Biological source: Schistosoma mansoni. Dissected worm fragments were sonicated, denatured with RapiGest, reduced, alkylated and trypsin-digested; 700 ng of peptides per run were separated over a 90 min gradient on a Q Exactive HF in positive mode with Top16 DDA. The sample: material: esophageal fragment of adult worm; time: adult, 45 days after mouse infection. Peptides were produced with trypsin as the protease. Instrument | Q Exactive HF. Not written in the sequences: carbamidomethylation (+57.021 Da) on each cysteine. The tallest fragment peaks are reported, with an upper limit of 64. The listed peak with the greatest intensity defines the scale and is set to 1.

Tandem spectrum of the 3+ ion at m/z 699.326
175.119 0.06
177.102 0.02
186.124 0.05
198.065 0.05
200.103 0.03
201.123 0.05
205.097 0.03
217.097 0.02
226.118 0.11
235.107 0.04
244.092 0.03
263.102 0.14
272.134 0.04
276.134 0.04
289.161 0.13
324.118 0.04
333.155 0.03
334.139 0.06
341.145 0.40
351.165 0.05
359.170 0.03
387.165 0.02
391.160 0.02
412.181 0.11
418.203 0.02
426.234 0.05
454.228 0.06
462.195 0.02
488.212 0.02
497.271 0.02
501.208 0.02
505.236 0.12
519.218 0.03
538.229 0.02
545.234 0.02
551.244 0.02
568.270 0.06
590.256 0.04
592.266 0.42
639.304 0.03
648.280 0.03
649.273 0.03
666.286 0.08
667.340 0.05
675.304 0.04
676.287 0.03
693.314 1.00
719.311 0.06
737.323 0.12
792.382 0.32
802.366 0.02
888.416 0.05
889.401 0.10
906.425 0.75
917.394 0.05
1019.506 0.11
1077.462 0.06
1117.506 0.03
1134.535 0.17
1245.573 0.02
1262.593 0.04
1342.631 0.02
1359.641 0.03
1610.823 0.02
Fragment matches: y6 (693.31), y8 (906.43), y5 (592.27), internal PQD (341.15), y7 (792.38), y10 (1134.54), b2 (263.10), y2 (289.16), b7 (737.32), y4 (505.24), internal APQD (412.18), internal PQ (226.12), y9 (1019.51), y8-NH3 (889.40), b6 (666.29), b3 (334.14), b10 (1077.46), internal PQDIN (568.27), internal PQDI (454.23), b7-H2O (719.31), y1 (175.12), internal PQDINV (667.34), internal VT (201.12), y8-H2O (888.42), y6-H2O (675.30), a2 (235.11), y11 (1262.59), y2-NH3 (272.13), internal GFA (276.13), internal AQ (200.10), b5 (519.22), y10-NH3 (1117.51), y12 (1359.64), internal QD (244.09), internal GF (205.10), b6-H2O (648.28), internal QGF (333.16), y6-NH3 (676.29), internal GF-CO (177.10), y12-NH3 (1342.63), y4-NH3 (488.21), b4 (462.20), b5-H2O (501.21), y11-NH3 (1245.57), y3 (418.20)
Shortlist:
* FDAQGFAPQDINVTSSENR - 99%
PTMs: none
Calculated monoisotopic mass: 2094.9607 Da
Bond coverage: 17 of 18
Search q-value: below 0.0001
Residues whose order the peaks leave open: F1-D2